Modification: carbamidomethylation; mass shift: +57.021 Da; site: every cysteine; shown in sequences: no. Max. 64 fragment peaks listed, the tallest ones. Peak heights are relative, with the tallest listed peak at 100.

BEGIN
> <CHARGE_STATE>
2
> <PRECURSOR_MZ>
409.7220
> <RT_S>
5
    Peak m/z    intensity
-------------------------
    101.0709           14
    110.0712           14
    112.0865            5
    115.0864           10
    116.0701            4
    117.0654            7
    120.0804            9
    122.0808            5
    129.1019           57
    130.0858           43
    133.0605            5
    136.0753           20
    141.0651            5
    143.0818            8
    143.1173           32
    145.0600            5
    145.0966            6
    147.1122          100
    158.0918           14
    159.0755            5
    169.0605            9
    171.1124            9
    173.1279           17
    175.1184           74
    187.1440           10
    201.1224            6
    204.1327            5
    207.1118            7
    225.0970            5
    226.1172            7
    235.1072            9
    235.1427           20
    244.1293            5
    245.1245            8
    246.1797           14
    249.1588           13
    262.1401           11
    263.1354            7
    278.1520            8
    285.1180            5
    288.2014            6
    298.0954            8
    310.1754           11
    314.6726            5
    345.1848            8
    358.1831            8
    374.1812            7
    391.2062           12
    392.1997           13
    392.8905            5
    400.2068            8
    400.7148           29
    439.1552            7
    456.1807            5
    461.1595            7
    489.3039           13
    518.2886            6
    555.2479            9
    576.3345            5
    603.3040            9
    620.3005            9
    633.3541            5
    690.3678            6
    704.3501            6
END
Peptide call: QGGSGSVVK (firm)
Intensity explained: 41% | Cleavages seen: 6 of 8 | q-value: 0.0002
Fragment annotation: y1 at 147.1122, y2 at 246.1797, y5 at 489.3039, y6 at 576.3345, y7 at 633.3541, y8 at 690.3678, y1-H2O at 129.1019, y1-NH3 at 130.0858, b2-NH3 at 169.0605, b3-H2O at 225.0970, b6-H2O at 456.1807, b7-H2O at 555.2479, a1 at 101.0709, a2 at 158.0918, precursor-H2O^2 at 400.7148, int(GSV-H2O) at 226.1172, int(GSV) at 244.1293

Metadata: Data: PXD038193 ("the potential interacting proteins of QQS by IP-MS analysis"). The sample material stems from Arabidopsis thaliana. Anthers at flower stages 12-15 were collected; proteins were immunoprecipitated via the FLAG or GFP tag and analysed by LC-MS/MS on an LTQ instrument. Sample conditions: material: anthers; time: flower stage 12-15; genotype: QQS overexpression (35S:QQS-GFP); extract: anti-GFP immunoprecipitation. The sample was digested using trypsin. Instrument: LTQ, HCD.